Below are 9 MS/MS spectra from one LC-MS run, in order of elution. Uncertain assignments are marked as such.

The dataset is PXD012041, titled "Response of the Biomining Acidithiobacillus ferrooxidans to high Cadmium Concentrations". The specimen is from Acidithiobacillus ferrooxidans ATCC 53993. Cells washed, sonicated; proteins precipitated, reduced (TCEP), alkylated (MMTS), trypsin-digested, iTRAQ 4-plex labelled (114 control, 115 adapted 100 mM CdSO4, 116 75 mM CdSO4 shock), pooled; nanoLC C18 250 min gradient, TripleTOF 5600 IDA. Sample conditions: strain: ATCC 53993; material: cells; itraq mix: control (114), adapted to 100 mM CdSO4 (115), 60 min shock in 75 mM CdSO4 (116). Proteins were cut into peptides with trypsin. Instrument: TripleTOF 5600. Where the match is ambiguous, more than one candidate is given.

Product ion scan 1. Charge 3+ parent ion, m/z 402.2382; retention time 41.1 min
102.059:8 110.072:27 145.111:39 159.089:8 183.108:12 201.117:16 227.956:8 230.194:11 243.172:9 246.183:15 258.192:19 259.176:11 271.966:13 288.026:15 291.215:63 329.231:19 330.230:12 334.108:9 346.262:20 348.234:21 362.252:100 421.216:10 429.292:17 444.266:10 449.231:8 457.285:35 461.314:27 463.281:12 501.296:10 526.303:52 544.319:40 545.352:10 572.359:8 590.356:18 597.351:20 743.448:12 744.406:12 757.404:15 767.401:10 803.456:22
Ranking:
  [iTRAQ4plex]-LAQSAEVAK[iTRAQ4plex] (very high, 99%)
Interpreted peaks:
362.252,y2
291.215,y1
526.303,b4-H2O
544.319,b4
457.285,b3
461.314,y3
597.351,b5-H2O
329.231,b2
258.192,b1
590.356,y4
429.292,a3
744.406,b6
230.194,a1
572.359,y4-H2O

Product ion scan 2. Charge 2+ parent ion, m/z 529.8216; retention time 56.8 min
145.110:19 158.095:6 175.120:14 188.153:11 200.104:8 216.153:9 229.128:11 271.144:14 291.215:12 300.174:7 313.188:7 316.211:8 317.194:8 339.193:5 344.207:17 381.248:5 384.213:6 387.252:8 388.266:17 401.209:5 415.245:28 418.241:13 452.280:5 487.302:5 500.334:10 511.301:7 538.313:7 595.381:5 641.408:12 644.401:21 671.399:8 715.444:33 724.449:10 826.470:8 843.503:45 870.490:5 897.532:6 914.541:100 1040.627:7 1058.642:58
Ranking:
  [iTRAQ4plex]-AQALLTAAR (very high, 99%)
Interpreted peaks:
1058.642,prec
843.503,y8
715.444,y7
415.245,b3
644.401,y6
145.110,cleaved tag
344.207,b2
175.120,y1
418.241,y4
641.408,b5
229.128,y2-NH3
188.153,a1
724.449,b6-H2O
200.104,QA internal
317.194,y3
826.470,y8-NH3
316.211,a2
387.252,a3
313.188,QAL internal
511.301,b4-NH3
158.095,y1-NH3
401.209,y4-NH3

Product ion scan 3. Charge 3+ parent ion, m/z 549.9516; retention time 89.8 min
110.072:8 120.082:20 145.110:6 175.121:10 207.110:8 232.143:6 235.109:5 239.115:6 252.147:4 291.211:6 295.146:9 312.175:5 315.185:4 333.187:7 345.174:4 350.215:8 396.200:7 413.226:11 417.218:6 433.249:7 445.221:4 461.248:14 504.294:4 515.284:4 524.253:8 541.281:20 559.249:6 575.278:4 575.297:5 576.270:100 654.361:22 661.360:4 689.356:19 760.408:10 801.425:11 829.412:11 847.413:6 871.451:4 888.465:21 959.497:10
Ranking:
  [iTRAQ4plex]-STQDLASFLQTHR (very high, 99%)
Interpreted peaks:
576.270,b4
654.361,y5
888.465,y7
541.281,y4
120.082,imm(F)
689.356,b5
461.248,b3
829.412,b7-H2O
413.226,y3
801.425,y6
175.121,y1
959.497,y8
760.408,b6
295.146,y2-NH3
524.253,y4-NH3
207.110,SF-CO internal
110.072,imm(H)
433.249,a3
396.200,y3-NH3
333.187,b2
145.110,cleaved tag
559.249,b4-NH3
847.413,b7
232.143,b1
235.109,SF internal
312.175,y2
315.185,b2-H2O
661.360,a5
871.451,y7-NH3

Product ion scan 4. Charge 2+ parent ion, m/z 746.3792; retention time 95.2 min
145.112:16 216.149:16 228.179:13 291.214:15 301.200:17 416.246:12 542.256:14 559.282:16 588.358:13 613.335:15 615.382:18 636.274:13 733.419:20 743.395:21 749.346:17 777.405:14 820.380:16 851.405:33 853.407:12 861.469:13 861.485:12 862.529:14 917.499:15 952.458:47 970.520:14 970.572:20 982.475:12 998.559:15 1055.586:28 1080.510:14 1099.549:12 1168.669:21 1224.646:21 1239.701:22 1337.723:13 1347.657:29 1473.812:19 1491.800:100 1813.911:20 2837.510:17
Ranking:
  [iTRAQ4plex]-C[Methylthio]VENLALPGETR (high, 90%)
Interpreted peaks:
743.395,y7
749.346,b5
559.282,y5
820.380,b6
542.256,y5-NH3
970.520,y9

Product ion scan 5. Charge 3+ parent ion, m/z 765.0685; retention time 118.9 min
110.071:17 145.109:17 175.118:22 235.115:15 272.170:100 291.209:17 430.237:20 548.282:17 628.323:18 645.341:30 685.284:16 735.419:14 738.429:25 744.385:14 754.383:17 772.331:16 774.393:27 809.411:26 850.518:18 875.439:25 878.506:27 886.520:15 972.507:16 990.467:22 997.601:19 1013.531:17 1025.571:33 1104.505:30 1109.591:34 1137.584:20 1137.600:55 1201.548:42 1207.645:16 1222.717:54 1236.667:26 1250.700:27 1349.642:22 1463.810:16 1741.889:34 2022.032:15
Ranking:
  [iTRAQ4plex]-RYTLTVFPGAPHGFFADPR (high, 90%)
Interpreted peaks:
272.170,y2
1025.571,b7
1250.700,b10
878.506,b6
175.118,y1
850.518,a6
145.109,cleaved tag
548.282,b3-NH3
110.071,imm(H)
2022.032,b17

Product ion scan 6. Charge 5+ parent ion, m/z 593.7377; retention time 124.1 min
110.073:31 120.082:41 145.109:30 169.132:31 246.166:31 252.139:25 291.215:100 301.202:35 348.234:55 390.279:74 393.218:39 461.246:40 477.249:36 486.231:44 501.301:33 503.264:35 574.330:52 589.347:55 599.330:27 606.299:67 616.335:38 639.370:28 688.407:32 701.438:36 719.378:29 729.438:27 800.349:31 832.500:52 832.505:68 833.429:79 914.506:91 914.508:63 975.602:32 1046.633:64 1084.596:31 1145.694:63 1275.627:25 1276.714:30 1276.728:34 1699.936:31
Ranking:
  [iTRAQ4plex]-SRDILQGVAQVLGAEDVRGDTHIVK[iTRAQ4plex] (low, 60%)
Interpreted peaks:
291.215,y1
390.279,y2
914.508,b7
701.438,a5
503.264,b3
110.073,imm(H)
145.109,cleaved tag
729.438,b5
599.330,b4-NH3
252.139,b3++

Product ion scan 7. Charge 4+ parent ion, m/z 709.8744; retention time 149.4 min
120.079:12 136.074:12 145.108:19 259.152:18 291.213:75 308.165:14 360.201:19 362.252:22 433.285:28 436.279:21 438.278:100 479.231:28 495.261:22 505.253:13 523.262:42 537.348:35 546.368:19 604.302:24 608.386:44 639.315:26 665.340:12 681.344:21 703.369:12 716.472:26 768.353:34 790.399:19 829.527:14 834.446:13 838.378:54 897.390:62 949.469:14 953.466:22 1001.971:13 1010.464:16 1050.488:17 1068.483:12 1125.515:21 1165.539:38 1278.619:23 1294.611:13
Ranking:
  [iTRAQ4plex]-NTYWEPDYSVK[iTRAQ4plex]DTDILAVFK[iTRAQ4plex] (high, 90%)
Interpreted peaks:
438.278,y2
291.213,y1
838.378,b5
608.386,y4
523.262,b3
537.348,y3
604.302,K[iTRAQ4plex]DTD internal
495.261,a3
145.108,cleaved tag
360.201,b2
259.152,b1
1001.971,b14++
834.446,PDYSVK[iTRAQ4plex] internal
505.253,b3-H2O
120.079,imm(F)
136.074,imm(Y)

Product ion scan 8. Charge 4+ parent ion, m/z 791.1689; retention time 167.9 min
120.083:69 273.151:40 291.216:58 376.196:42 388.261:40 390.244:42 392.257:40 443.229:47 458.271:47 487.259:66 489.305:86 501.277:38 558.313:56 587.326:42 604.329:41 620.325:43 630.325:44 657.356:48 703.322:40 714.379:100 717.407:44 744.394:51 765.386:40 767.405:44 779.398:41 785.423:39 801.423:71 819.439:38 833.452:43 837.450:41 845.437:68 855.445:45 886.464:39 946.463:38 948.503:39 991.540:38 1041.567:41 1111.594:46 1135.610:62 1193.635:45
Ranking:
  [iTRAQ4plex]-VQDVAGMLTVLPSGLQHHSVFPGIMIDR (low, 60%)
Interpreted peaks:
714.379,b6
801.423,y7
120.083,imm(F)
845.437,b7
487.259,b3
657.356,b5
630.325,y5-NH3
1041.567,b9-H2O
948.503,y8

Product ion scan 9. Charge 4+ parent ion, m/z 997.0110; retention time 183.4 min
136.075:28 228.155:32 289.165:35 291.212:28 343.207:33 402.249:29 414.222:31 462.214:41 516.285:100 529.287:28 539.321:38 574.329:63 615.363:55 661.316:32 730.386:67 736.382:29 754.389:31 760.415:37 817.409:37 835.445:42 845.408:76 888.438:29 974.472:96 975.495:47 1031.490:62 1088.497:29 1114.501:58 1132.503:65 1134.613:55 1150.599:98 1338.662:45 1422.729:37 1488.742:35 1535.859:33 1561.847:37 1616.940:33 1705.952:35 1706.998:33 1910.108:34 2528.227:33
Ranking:
  [iTRAQ4plex]-GSLNVDDEGTPTQC[Methylthio]TTLIEDGILK[iTRAQ4plex]GYLQDTLNAR (high, 90%)
Interpreted peaks:
516.285,b4
1150.599,y10
974.472,b8
845.408,b7
730.386,b6
1132.503,b10
574.329,y5
1031.490,b9
1114.501,b10-H2O
615.363,b5
817.409,y7
1705.952,y14
289.165,b2
1535.859,y12
402.249,b3
136.075,imm(Y)